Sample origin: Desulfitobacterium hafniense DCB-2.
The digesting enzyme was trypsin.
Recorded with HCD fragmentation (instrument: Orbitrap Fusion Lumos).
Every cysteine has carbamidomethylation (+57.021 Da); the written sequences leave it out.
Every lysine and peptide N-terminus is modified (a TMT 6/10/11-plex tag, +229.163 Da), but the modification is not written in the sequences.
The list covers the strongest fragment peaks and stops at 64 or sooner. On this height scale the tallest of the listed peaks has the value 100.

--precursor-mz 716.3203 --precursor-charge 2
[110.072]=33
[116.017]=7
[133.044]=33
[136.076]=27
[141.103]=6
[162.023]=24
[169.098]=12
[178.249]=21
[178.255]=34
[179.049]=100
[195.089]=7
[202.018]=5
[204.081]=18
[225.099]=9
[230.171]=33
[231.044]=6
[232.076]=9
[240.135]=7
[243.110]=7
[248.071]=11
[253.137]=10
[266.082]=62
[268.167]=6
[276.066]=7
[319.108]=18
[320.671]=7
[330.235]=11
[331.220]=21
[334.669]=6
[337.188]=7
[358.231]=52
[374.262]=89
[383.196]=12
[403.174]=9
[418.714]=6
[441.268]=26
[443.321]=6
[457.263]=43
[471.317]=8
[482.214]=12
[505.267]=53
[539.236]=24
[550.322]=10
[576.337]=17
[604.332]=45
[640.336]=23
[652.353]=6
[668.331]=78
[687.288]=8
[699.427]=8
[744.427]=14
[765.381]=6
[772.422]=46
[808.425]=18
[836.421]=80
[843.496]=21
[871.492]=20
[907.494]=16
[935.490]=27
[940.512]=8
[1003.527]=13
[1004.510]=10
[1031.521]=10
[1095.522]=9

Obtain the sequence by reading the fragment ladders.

Precursor at m/z 716.3203 and 2+, hence neutral mass 1430.626 Da.

b ions: N-terminus first, starting mass one proton (1.007):
b1 358.231: +357.224 = Q with the terminal +229.16
b2 505.267: +147.036 = M(+15.99)
b3 668.331: +163.064 = Y
b4 765.381: +97.050 = P
b5 836.421: +71.040 = A
b6 935.490: +99.069 = V
b7 1095.522: +160.032 = C(+57.02)
Going from the last b ion to the whole peptide (MH+ minus water): 318.10 = residues left unassigned

From these steps alone: QM[+15.9949]YPAVC[318.10].

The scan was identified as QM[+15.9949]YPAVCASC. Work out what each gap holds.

318.10: ASC[+57.0215], 318.100 by calculation
Whole peptide: calculated 1430.620 Da, measured 1430.626.

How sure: confident, 99%
Fragment assignments:
179.049 y1
266.082 y2
358.231 b1
505.267 b2
668.331 b3
765.381 b4
836.421 b5
935.490 b6
1095.522 b7
248.071 y2-H2O
319.108 y3-H2O
441.268 b2-CH4SO
604.332 b3-CH4SO
772.422 b5-CH4SO
871.492 b6-CH4SO
1031.521 b7-CH4SO
330.235 a1
640.336 a3
808.425 a5
907.494 a6
268.167 internal PAV
133.044 immonium C(cam)
136.076 immonium Y
230.171 cleaved tag